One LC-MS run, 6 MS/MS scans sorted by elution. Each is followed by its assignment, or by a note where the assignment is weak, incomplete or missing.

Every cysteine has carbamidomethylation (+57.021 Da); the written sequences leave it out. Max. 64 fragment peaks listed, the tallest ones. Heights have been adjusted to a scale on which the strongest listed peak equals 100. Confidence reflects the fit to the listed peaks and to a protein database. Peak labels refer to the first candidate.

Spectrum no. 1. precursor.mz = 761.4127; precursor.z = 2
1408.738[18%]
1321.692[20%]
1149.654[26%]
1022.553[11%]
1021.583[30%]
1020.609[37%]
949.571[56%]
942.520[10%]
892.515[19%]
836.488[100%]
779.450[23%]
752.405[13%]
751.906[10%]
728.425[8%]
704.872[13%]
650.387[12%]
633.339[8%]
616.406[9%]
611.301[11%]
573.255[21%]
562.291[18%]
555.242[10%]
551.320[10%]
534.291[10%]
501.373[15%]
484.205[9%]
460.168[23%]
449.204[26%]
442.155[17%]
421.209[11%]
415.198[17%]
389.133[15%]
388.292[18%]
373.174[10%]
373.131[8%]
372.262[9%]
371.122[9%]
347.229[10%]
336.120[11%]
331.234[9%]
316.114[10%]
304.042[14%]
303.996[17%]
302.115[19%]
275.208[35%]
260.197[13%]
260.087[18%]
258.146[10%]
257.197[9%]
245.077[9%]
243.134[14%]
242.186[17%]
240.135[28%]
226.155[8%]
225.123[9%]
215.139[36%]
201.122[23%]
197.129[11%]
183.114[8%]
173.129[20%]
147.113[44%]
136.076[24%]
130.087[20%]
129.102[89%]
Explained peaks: 147.113 -> y1+ +K, 260.197 -> y2+ +I, 331.234 -> y3+ +A, 551.320 -> y5+ +GY, 650.387 -> y6+ +V, 892.515 -> y8+ +LE, 1149.654 -> y10+ +KE, 243.134 -> b2+ +EI, 129.102 -> y1-H2O+, 130.087 -> y1-NH3+, 242.186 -> y2-H2O+, 534.291 -> y5-NH3+, 225.123 -> b2-H2O+, 611.301 -> b5-H2O+, 215.139 -> a2+, 751.906 -> prec-H2O++, 752.405 -> prec-NH3++, 449.204 -> int. EVGY, 136.076 -> immonium Y
Sequence: EIEKELEVGYAIK with an M+1 precursor
Confidence in the match: 0.98
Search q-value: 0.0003 | Protein: Ribosomal protein S1 (rpsA, A0AAI8MLW1)

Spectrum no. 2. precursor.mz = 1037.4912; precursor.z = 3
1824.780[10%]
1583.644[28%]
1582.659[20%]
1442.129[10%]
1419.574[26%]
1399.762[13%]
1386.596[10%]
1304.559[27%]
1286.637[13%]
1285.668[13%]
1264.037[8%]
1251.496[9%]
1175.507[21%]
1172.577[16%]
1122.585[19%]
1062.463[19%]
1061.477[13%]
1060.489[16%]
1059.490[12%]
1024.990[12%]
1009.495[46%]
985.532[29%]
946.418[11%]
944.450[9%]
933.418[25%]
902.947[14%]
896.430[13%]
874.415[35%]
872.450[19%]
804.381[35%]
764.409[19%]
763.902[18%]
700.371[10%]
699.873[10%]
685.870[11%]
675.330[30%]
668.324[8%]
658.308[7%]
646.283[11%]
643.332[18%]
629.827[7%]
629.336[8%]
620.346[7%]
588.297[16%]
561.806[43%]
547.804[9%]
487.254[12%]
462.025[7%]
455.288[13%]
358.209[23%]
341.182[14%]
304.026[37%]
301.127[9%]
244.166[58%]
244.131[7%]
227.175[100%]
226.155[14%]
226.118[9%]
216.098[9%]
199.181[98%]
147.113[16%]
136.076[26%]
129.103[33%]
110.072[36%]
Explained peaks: 147.113 -> y1+ +K, 244.166 -> y2+ +P, 358.209 -> y3+ +N, 487.254 -> y4+ +E, 244.131 -> y4++, 588.297 -> y5+ +T, 675.330 -> y6+ +S, 804.381 -> y7+ +E, 933.418 -> y8+ +E, 1061.477 -> y9+ +Q, 1175.507 -> y10+ +N, 1304.559 -> y11+ +E, 1419.574 -> y12+ +D, 1582.659 -> y13+ +Y, 1062.463 -> y17++, 227.175 -> b2+ +LL, 455.288 -> b4+ +LD, 872.450 -> b7+ +KCE, 985.532 -> b8+ +I, 1122.585 -> b9+ +H, 561.806 -> b9++, 1285.668 -> b10+ +Y, 643.332 -> b10++, 699.873 -> b11++ +L, 763.902 -> b12++ +Q, 902.947 -> b14++ +YD, 129.103 -> y1-H2O+, 226.155 -> y2-H2O+, 341.182 -> y3-NH3+, 658.308 -> y6-NH3+, 199.181 -> a2+, 301.127 -> int. HY, 110.072 -> immonium H, 136.076 -> immonium Y, 700.371 -> b11++ 13C, 764.409 -> b12++ 13C
Sequence: LLLDKCEIHYLQYDENQEESTENPK with an M+2 precursor
Confidence in the match: 0.98
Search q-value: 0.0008

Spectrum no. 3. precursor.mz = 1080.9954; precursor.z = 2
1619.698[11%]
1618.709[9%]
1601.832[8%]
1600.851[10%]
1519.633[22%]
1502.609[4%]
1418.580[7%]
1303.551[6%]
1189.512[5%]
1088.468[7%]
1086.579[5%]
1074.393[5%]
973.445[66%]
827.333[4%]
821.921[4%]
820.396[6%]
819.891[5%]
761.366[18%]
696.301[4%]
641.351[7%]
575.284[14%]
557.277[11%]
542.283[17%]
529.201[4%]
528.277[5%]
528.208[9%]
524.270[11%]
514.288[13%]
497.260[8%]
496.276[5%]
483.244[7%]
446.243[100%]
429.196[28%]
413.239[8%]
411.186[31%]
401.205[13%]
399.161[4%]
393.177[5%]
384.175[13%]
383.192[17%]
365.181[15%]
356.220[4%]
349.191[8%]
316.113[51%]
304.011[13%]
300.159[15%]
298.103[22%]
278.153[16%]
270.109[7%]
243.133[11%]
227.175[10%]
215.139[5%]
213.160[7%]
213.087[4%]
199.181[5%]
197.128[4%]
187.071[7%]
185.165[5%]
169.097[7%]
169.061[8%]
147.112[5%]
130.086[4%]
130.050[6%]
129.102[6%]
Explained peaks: 147.112 -> y1+ +K, 278.153 -> y2+ +M, 349.191 -> y3+ +A, 446.243 -> y4+ +P, 575.284 -> y5+ +E, 761.366 -> y6+ +W, 973.445 -> y8+ +PD, 1088.468 -> y9+ +D, 1189.512 -> y10+ +T, 1303.551 -> y11+ +N, 1418.580 -> y12+ +D, 1519.633 -> y13+ +T, 1618.709 -> y14+ +V, 187.071 -> b2+ +EG, 316.113 -> b3+ +E, 429.196 -> b4+ +I, 542.283 -> b5+ +L, 641.351 -> b6+ +V, 129.102 -> y1-H2O+, 130.086 -> y1-NH3+, 557.277 -> y5-H2O+, 1502.609 -> y13-NH3+, 169.061 -> b2-H2O+, 298.103 -> b3-H2O+, 411.186 -> b4-H2O+, 524.270 -> b5-H2O+, 401.205 -> a4+, 514.288 -> a5+, 169.097 -> int. PA, 185.165 -> int. LV-CO, 199.181 -> int. IL-CO, 213.087 -> int. DP, 213.160 -> int. LV, 215.139 -> int. EI-CO, 227.175 -> int. IL, 243.133 -> int. EI, 356.220 -> int. EIL, 413.239 -> int. GEIL, 528.208 -> int. PDWE, 696.301 -> int. PDWEPA
Sequence: EGEILVTDNTDPDWEPAMK with an M+1 precursor
Confidence in the match: 0.99
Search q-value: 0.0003 | Protein: Phosphoenolpyruvate synthase (ppsA, A0AAI8QG50)

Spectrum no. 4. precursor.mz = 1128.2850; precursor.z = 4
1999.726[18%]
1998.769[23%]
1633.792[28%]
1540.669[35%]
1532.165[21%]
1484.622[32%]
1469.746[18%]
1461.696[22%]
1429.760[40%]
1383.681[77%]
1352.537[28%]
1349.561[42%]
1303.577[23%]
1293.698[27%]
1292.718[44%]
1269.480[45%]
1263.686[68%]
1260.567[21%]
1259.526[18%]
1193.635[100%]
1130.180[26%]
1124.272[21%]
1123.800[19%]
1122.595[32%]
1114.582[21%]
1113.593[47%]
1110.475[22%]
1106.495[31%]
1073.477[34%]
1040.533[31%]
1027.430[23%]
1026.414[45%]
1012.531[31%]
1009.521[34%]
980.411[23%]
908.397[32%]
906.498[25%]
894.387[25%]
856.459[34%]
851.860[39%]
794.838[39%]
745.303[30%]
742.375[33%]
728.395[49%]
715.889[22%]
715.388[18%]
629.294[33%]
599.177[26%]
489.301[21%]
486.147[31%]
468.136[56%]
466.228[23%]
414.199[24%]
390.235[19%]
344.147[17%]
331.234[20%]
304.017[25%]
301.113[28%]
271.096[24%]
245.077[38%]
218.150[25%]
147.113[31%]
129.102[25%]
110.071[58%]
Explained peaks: 147.113 -> y1+ +K, 218.150 -> y2+ +A, 331.234 -> y3+ +L, 489.301 -> y5+ +SA, 1009.521 -> y9+, 1122.595 -> y10+ +L, 1193.635 -> y11+ +A, 1292.718 -> y12+ +V, 1429.760 -> y13+ +H, 715.388 -> y13++, 906.498 -> y17++, 1026.414 -> b8+, 1352.537 -> b11+ +PND, 745.303 -> b12++ +H, 794.838 -> b13++ +V, 851.860 -> b14++ +N, 908.397 -> b15++ +L, 1349.561 -> b23++, 1540.669 -> b27++, 129.102 -> y1-H2O+, 1259.526 -> b22-NH3++, 1532.165 -> b27-NH3++, 110.071 -> immonium H, 715.889 -> y13++ 13C
Sequence: KGDYQHCHPNDHVNLSQSTNDSYPTAIHVALYDELSALAK with an M+1 precursor
Confidence in the match: 0.85
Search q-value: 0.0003 | Protein: Aspartate ammonia-lyase (aspA, A0AAI8QH55)

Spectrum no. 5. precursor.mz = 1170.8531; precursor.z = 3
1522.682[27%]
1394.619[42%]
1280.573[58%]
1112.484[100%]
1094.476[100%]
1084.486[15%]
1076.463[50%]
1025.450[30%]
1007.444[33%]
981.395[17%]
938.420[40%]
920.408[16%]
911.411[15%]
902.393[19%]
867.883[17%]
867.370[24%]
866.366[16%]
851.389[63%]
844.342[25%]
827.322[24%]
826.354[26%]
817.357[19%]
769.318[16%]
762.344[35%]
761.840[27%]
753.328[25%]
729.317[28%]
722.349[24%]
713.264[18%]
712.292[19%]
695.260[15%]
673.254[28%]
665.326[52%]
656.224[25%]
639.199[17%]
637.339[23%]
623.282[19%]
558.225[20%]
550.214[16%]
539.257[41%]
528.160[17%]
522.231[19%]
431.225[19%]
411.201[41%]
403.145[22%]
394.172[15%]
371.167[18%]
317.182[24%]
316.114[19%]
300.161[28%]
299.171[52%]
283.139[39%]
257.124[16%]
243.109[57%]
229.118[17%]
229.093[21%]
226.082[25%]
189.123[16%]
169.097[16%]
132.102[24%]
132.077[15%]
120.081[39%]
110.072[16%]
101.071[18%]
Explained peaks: 132.102 -> y1+ +L, 189.123 -> y2+ +G, 317.182 -> y3+ +Q, 431.225 -> y4+ +N, 229.118 -> b2+ +ID, 665.326 -> b6+, 722.349 -> b7+ +G, 851.389 -> b8+ +E, 938.420 -> b9+ +S, 1025.450 -> b10+ +S, 1112.484 -> b11+ +S, 1280.573 -> b13+ +PA, 1394.619 -> b14+ +N, 1522.682 -> b15+ +Q, 761.840 -> b15++, 299.171 -> y3-H2O+, 729.317 -> y7-NH3+, 844.342 -> y8-NH3+, 920.408 -> b9-H2O+, 1007.444 -> b10-H2O+, 1094.476 -> b11-H2O+, 753.328 -> b15-NH3++, 817.357 -> b16-NH3++, 867.883 -> b17-NH3++, 1084.486 -> a11+, 169.097 -> int. PA, 229.093 -> int. NN, 243.109 -> int. NQ, 257.124 -> int. QQ, 283.139 -> int. PAN, 316.114 -> int. DEA, 371.167 -> int. NQQ, 403.145 -> int. SDEA, 411.201 -> int. PANQ, 539.257 -> int. PANQQ, 101.071 -> immonium Q, 110.072 -> immonium H, 120.081 -> immonium F, 762.344 -> b15++ 13C
Sequence: IDEGLHGESSSPANQQTSFFSDEALDSNNNQGL with an M+2 precursor
Confidence in the match: 0.80

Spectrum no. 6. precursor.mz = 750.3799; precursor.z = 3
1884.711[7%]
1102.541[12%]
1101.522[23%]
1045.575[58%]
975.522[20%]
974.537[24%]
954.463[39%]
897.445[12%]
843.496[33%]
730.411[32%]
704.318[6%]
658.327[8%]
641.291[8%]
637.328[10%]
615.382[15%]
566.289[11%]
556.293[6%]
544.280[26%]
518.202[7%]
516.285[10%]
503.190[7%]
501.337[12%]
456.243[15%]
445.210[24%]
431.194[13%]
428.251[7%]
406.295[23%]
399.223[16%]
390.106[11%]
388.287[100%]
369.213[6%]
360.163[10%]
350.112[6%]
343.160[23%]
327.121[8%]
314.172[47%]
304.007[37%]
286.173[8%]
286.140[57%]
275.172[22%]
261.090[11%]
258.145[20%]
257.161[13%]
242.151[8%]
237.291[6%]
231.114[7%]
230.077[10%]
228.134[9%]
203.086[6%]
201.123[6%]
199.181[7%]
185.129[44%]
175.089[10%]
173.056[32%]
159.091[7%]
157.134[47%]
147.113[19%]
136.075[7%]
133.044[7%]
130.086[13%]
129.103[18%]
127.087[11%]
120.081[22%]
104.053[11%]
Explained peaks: 147.113 -> y1+ +K, 275.172 -> y2+ +Q, 501.337 -> y4+ +LL, 615.382 -> y5+ +N, 730.411 -> y6+ +D, 843.496 -> y7+ +L, 974.537 -> y8+ +M, 1045.575 -> y9+ +A, 185.129 -> b2+ +AI, 314.172 -> b3+ +E, 445.210 -> b4+ +M, 544.280 -> b5+ +V, 129.103 -> y1-H2O+, 130.086 -> y1-NH3+, 257.161 -> y2-H2O+, 258.145 -> y2-NH3+, 157.134 -> a2+, 286.173 -> a3+, 516.285 -> a5+, 228.134 -> int. LGG, 343.160 -> int. LDN, 360.163 -> int. EMV, 390.106 -> int. GGCD, 431.194 -> int. AMLD, 456.243 -> int. LDNL, 104.053 -> immonium M, 133.044 -> immonium C(cam)
Sequence: AIEMVLGGCDGVAMLDNLLQK with an M+2 precursor
Confidence in the match: 0.99
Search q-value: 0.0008 | Protein: Phosphoribosylformylglycinamidine synthase subunit PurQ (purQ, A0AAI8MJ63)

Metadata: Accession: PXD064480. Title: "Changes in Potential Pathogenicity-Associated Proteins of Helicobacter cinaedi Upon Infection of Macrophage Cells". organism=Helicobacter cinaedi CCUG 18818 = ATCC BAA-847. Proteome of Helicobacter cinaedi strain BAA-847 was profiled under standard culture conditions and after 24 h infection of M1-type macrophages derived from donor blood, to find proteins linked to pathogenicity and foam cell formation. Conditions of this sample: strain: ATCC BAA-847. Protein digestion was performed with trypsin. Acquired on Q Exactive HF.